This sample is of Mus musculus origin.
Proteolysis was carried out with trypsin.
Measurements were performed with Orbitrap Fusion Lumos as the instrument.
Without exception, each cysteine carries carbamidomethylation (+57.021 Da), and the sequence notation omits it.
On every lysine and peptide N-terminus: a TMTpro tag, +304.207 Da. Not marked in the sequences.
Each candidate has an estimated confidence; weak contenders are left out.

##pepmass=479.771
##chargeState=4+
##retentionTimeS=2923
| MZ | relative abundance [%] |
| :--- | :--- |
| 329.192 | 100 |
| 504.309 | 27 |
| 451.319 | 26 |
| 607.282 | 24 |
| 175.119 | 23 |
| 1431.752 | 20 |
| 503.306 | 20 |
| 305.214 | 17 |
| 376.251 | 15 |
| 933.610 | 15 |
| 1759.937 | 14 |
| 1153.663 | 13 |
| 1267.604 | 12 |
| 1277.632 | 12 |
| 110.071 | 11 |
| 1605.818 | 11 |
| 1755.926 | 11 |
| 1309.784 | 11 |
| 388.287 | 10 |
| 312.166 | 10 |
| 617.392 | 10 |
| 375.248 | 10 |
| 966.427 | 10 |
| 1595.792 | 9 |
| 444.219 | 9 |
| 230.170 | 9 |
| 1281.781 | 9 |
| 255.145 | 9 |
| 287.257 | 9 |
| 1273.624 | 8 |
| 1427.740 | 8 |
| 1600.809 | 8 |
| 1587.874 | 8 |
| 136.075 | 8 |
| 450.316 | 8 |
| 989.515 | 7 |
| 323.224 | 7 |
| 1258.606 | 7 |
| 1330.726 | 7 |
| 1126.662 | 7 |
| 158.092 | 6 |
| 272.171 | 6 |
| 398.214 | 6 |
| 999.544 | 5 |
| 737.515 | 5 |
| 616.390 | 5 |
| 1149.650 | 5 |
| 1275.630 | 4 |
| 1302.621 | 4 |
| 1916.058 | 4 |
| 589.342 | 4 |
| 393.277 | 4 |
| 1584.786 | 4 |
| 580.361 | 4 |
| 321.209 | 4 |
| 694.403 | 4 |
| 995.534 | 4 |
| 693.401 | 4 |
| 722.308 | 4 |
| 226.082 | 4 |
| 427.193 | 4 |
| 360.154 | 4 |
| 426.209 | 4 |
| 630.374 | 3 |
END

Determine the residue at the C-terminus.
R (arginine).

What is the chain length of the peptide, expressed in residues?
Length: 11 residues.

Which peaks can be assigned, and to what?
mz,ion
329.192,y3
607.282,y5
175.119,y1
305.214,intact tag
933.610,b3-17
1309.784,b6
312.166,y3-17
966.427,y8
444.219,y4
1281.781,a6
255.145,y2-17
1587.874,b8
136.075,imm Y
158.092,y1-17
272.171,y2
737.515,b1
1916.058,p
722.308,y6
427.193,y4-17
360.154,internal PFD
426.209,y4-18

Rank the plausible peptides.
KGRPFDYN[Deamidated]GPR (confidence 99%)